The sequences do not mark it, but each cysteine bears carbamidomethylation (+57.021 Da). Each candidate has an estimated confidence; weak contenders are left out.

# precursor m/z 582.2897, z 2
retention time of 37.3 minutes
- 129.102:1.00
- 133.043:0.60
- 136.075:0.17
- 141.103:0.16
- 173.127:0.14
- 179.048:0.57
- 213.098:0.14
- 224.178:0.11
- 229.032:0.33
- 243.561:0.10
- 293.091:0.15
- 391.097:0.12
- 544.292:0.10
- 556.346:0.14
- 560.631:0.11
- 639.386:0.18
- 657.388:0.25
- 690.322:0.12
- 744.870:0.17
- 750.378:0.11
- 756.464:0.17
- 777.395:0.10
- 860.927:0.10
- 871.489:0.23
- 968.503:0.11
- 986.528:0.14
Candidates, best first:
- KINSITVDNC: 0.99
Monoisotopic mass: 1162.5652 Da
Error: -0.3 ppm
Bond coverage: 5 of 9
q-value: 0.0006
From protein: Adenylyl cyclase-associated protein 1 (CAP1, Q01518)
Location: 366-375
Protein's organism: Homo sapiens
Precursor neutral mass: 1162.565 Da
Order taken from the database: K1-I5
Ions assigned:
- 129.102:1.00 = none
- 133.043:0.60 = C(cam) immonium
- 136.075:0.17 = none
- 141.103:0.16 = none
- 173.127:0.14 = none
- 179.048:0.57 = y1
- 213.098:0.14 = none
- 224.178:0.11 = b2-H2O
- 229.032:0.33 = none
- 243.561:0.10 = none
- 293.091:0.15 = y2
- 391.097:0.12 = y3-NH3
- 544.292:0.10 = none
- 556.346:0.14 = b5
- 560.631:0.11 = none
- 639.386:0.18 = b6-H2O
- 657.388:0.25 = b6
- 690.322:0.12 = none
- 744.870:0.17 = none
- 750.378:0.11 = none
- 756.464:0.17 = b7
- 777.395:0.10 = none
- 860.927:0.10 = none
- 871.489:0.23 = b8
- 968.503:0.11 = b9-NH3
- 986.528:0.14 = none

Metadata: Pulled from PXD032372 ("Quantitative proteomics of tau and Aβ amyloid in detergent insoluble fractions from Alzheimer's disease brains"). Sampled organism(s): Homo sapiens. Enzyme: Lys-N. The instrument in this experiment was Orbitrap Eclipse; ions were fragmented by HCD.